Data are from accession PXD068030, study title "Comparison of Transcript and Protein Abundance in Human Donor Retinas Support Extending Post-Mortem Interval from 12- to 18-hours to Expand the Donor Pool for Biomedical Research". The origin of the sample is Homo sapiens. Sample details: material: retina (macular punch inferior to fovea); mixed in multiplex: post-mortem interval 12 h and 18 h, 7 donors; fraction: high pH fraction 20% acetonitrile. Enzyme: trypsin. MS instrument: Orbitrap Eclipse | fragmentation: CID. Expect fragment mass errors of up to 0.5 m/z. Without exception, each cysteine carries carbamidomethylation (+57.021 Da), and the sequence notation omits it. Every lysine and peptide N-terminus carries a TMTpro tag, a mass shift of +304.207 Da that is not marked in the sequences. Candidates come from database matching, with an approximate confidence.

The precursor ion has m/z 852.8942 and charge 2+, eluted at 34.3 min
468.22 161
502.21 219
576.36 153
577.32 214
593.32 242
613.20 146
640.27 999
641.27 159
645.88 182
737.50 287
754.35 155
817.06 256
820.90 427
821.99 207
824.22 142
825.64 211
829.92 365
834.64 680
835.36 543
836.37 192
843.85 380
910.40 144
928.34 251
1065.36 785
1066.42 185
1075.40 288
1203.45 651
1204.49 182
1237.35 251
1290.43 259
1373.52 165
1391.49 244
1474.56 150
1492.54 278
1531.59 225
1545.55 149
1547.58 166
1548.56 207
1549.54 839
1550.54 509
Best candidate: YGDGGSSFQSTTGH
Probability correct: 0.99
Mods: only the fixed ones; Chemical formula: C66[13C]7H106N18[15N]2O27; Calculated mass: 1703.7712 Da; Matched intensity: 63%; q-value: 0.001; Protein match: Heterogeneous nuclear ribonucleoprotein H2 (HNRNPH2, P55795); Protein positions: 276-289; Taxon: Homo sapiens; Cleavage: one end was not made by the enzyme
Peaks accounted for: 468.22 [b1], 502.21 [y5], 613.20 [y6-NH3], 640.27 [b3], 641.27 [b3 isotope], 754.35 [b5], 824.22 [b6-NH3], 843.85 [precursor-H2O^2+], 910.40 [b7-H2O], 928.34 [b7], 1065.36 [y11], 1066.42 [y11 isotope], 1075.40 [b8], 1203.45 [b9], 1204.49 [b9 isotope], 1237.35 [y13], 1290.43 [b10], 1373.52 [b11-H2O], 1391.49 [b11], 1474.56 [b12-H2O], 1492.54 [b12], 1531.59 [b13-H2O], 1549.54 [b13], 1550.54 [b13 isotope]